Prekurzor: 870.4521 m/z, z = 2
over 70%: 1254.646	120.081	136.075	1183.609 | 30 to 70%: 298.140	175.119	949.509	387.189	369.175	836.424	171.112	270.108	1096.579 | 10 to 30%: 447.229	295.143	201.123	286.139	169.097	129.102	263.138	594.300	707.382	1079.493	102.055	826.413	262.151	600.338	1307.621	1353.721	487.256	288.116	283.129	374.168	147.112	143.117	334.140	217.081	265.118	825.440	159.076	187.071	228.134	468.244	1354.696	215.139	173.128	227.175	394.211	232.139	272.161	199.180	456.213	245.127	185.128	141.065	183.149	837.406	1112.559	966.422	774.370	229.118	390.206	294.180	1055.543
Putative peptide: VADTVASFLELFGSAGR - near certain, 99%
Chemical formula: C78H122N20O25; Precursor mass error: +0.4 ppm; Share of listed intensity explained: 57%; Backbone bonds with an ion: 14 of 16; Neutral mass: 1738.890 Da
Annotation: 175.119 (y1); 232.139 (y2); 390.206 (y4); 447.229 (y5); 594.300 (y6); 707.382 (y7); 836.424 (y8); 949.509 (y9); 1096.579 (y10); 1183.609 (y11); 1254.646 (y12); 1353.721 (y13); 171.112 (b2); 286.139 (b3); 387.189 (b4); 369.175 (b4-H2O); 468.244 (b5-H2O); 143.117 (a2); 141.065 (int AS-H2O); 159.076 (int AS); 173.128 (int TV-CO); 187.071 (int AD); 201.123 (int TV); 217.081 (int DT); 270.108 (int ADT-H2O); 272.161 (int TVA); 288.116 (int ADT); 102.055 (imm E); 120.081 (imm F)

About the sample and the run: Experimental condition: organism: Homo sapiens; material: dental calculus; extract: EDTA demineralization, FASP tryptic digest. Digest: trypsin. The peptides were measured on Q Exactive HF.